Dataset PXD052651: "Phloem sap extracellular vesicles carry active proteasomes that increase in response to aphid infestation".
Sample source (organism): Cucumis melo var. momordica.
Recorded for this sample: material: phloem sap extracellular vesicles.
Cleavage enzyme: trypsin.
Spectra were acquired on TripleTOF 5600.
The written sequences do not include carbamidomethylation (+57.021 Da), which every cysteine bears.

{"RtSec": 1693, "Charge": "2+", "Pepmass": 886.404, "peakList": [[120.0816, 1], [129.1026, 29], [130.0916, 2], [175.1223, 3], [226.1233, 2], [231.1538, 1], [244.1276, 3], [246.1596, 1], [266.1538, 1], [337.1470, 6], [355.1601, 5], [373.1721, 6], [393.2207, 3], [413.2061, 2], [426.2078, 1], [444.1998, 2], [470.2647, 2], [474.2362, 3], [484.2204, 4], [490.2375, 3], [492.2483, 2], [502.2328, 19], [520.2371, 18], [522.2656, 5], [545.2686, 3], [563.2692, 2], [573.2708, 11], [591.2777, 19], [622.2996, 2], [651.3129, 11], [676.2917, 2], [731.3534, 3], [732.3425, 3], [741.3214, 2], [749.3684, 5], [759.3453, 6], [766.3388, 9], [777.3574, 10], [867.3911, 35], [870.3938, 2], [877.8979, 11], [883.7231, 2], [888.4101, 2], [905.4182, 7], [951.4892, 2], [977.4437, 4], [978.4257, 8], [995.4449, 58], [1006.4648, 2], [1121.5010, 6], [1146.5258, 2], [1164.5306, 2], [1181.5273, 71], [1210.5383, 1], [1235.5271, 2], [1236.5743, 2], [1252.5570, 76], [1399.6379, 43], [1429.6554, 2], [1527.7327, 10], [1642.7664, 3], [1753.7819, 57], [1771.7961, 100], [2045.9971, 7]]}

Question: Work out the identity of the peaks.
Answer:
y1	175.1223
y2	246.1596
y3	393.2207
y4	522.2656
y5	651.3129
y6	766.3388
y7	867.3911
y8	995.4449
y9	1181.5273
y10	1252.5570
y11	1399.6379
y12	1527.7327
y13	1642.7664
b3	373.1721
b4	520.2371
b5	591.2777
b6	777.3574
b7	905.4182
b8	1006.4648
b9	1121.5010
y8-H2O	977.4437
y8-NH3	978.4257
y10-NH3	1235.5271
b3-H2O	355.1601
b4-H2O	502.2328
b5-H2O	573.2708
b6-H2O	759.3453
b7-H2O²⁺	444.1998
a4	492.2483
a6	749.3684
precursor-NH3²⁺	877.8979
precursor	1771.7961
DK internal	244.1276
immonium F	120.0816

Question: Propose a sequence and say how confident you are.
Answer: EDKFAWQTDEEFAR (confidence 99%)

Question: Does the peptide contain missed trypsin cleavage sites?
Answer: 1: after K3.

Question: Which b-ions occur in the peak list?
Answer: b3, b4, b5, b6, b7, b8 and b9.

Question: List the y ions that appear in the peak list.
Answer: y1, y2, y3, y4, y5, y6, y7, y8, y9, y10, y11, y12 and y13.